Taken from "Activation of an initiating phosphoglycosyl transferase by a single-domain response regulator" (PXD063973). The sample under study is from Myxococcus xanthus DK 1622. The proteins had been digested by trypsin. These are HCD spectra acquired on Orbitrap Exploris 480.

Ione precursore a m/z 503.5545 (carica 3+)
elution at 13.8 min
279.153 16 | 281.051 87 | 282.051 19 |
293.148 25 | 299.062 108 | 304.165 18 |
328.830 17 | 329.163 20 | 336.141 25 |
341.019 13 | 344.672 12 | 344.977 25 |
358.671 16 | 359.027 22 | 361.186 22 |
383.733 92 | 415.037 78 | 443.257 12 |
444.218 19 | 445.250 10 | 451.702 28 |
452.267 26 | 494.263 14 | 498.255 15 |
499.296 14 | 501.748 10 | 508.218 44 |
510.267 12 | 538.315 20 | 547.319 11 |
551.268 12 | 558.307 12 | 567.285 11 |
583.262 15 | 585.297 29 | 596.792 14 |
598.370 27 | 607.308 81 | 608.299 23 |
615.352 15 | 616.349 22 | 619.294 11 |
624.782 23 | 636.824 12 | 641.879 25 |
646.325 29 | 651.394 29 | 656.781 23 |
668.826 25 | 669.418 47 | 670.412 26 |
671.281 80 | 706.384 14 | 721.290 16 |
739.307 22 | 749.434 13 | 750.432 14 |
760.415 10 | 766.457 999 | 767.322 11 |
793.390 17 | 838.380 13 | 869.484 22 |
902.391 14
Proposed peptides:
1) MKDGGYSVYM[Oxidation]EGR - very likely, 90%
PTMs: oxidation on M10 | Formula: C63H97N17O22S2 | Monoisotopic mass: 1507.6436 Da | Share of listed intensity explained: 9% | Bonds covered: 4 of 12 | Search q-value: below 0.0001 | From protein: Lipoprotein (MXAN_7333, Q1CVX7) | Measured neutral mass: 1507.642 Da
Interpreted peaks: 336.14 (y5++) | 361.19 (y3) | 444.22 (y4-CH4SO) | 508.22 (y4) | 671.28 (y5) | 721.29 (b7-H2O) | 739.31 (b7) | 838.38 (b8)